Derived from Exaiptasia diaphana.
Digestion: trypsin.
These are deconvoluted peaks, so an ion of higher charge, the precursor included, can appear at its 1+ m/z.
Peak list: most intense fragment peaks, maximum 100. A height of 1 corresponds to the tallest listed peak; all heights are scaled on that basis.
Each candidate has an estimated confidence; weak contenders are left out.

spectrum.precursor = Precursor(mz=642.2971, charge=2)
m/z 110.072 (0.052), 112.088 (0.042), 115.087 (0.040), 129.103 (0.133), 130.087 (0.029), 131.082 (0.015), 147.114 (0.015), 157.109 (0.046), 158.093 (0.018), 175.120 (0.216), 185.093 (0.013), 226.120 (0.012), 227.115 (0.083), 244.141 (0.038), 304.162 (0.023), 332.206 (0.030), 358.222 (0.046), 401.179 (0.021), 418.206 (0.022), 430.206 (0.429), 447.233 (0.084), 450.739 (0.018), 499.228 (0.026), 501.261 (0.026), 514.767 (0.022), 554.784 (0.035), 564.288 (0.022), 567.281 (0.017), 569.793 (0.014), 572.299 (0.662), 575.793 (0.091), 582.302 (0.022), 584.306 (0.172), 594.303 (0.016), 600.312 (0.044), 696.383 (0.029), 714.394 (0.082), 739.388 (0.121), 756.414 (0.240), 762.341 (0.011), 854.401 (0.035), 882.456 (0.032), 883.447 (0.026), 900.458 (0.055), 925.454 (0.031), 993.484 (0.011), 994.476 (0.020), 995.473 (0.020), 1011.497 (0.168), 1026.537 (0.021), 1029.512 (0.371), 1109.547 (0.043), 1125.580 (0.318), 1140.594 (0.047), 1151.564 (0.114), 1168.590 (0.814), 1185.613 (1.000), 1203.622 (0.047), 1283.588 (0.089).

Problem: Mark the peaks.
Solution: 112.09 immonium R-NH3; 157.11 y1-H2O; 158.09 y1-NH3; 175.12 y1; 227.12 b2-NH3; 244.14 b2; 304.16 y2; 401.18 y3-NH3; 418.21 y3; 430.21 b4; 499.23 b5-H3PO4; 756.41 y6-H3PO4; 882.46 b8-H3PO4; 1011.50 b9-H3PO4; 1283.59 prec

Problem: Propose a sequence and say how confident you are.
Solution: SRADS[+79.9663]LRNER
Estimated probability: 0.99

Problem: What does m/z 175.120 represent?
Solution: The identity of the m/z 175.120 peak is y1: the last residue (R), charge 1+.

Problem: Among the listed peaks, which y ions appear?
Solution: y1, y2 and y3.

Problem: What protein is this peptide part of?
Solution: Coactosin-like protein (A0A913WXF2), residues 267 to 276 (other genes whose proteins hold it: 1).